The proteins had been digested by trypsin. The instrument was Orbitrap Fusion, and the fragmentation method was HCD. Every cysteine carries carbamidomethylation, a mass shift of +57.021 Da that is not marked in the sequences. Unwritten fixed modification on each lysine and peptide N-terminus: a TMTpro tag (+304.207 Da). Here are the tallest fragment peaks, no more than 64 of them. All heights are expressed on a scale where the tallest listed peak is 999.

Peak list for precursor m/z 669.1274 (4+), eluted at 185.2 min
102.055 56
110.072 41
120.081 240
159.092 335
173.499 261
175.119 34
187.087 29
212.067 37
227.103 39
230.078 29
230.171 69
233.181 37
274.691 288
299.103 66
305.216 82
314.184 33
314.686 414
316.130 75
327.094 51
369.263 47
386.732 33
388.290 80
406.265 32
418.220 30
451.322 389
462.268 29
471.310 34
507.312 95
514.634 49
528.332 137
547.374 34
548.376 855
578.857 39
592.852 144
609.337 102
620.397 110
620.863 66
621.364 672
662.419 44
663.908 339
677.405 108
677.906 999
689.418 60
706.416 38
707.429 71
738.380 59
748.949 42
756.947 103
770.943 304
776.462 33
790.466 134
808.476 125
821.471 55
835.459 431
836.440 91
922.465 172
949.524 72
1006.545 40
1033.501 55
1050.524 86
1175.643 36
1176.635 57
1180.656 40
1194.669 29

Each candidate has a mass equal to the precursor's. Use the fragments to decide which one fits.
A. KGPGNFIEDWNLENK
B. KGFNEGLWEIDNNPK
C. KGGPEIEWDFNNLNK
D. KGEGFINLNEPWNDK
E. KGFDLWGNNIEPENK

Result: B, KGFNEGLWEIDNNPK. The matched b and y ions number 2 for A, 14 for B, 2 for C, 3 for D and 3 for E.

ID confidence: 99%
Explained peaks: imm E (102.06), imm F (120.08), imm W (159.09), internal-DN (230.08), y(2)^2+ (274.69), intact tag (305.22), internal-WE (316.13), b(1)^2+ (369.26), y(1) (451.32), b(3)^2+ (471.31), b(4)^2+ (528.33), y(2) (548.38), b(5)^2+ (592.85), b(6)^2+ (621.36), y(3) (662.42), b(7)^2+ (677.91), b(8)^2+ (770.94), y(4) (776.46), b(11)^2+ (949.52), b(12)^2+ (1006.55)